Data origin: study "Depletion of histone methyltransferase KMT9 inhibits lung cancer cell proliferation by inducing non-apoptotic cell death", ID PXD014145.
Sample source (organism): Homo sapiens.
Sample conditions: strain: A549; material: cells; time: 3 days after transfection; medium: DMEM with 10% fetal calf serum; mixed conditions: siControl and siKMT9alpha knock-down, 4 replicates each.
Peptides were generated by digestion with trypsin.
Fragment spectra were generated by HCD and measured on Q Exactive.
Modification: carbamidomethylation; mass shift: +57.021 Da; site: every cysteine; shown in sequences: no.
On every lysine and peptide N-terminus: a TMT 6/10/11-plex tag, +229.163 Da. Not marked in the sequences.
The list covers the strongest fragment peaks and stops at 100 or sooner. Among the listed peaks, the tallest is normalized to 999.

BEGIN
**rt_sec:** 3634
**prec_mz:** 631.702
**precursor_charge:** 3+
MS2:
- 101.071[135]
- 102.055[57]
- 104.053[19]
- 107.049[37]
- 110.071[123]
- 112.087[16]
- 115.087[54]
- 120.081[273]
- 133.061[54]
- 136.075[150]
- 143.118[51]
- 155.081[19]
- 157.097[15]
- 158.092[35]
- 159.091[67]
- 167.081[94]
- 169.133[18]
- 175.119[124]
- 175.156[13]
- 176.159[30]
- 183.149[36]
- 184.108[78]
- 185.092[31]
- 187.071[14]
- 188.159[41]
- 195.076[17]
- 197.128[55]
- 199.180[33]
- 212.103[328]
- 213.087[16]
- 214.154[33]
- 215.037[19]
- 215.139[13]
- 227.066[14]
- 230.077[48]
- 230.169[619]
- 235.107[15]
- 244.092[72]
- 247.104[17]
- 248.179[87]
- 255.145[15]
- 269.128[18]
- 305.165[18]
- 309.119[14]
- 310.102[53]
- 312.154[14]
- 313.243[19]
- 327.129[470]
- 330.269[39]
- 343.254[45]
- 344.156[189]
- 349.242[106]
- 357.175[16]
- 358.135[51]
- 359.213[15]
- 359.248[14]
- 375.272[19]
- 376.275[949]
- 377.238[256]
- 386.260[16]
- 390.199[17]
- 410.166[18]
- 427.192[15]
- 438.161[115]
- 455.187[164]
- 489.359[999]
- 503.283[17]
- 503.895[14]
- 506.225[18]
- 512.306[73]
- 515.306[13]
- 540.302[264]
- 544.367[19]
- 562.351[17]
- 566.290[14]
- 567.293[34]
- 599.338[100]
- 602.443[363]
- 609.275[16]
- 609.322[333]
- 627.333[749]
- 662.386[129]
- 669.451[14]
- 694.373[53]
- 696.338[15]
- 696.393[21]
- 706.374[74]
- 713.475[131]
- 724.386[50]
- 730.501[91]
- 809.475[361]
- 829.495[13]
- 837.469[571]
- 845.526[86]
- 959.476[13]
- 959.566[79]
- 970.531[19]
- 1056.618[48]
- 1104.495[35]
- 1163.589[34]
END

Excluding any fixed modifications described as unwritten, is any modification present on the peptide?
None.

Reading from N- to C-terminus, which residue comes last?
Residue: lysine (K).

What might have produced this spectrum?
1) FYSPLPNDQLLK [firm, 99%]

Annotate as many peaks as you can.
imm Q = 101.07; imm F = 120.08; imm Y = 136.08; SP-CO internal = 157.10; SP-H2O internal = 167.08; PN-CO internal = 184.11; SP internal = 185.09; PN internal = 212.10; ND internal = 230.08; intact tag = 230.17; DQ internal = 244.09; PND internal = 327.13; a1 = 349.24; DQL internal = 357.18; NDQ internal = 358.14; y1-NH3 = 359.25; y1 = 376.28; b1 = 377.24; PNDQ internal = 455.19; y2 = 489.36; a2 = 512.31; b2 = 540.30; a3 = 599.34; y3 = 602.44; b3-H2O = 609.32; b3 = 627.33; a4 = 696.39; b4-H2O = 706.37; y4-NH3 = 713.48; b4 = 724.39; y4 = 730.50; a5 = 809.48; b5 = 837.47; y5 = 845.53; y6 = 959.57; y7 = 1056.62; b8 = 1163.59

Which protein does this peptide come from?
Bromodomain adjacent to zinc finger domain protein 2B (BAZ2B, Q9UIF8), residues 1539 to 1550.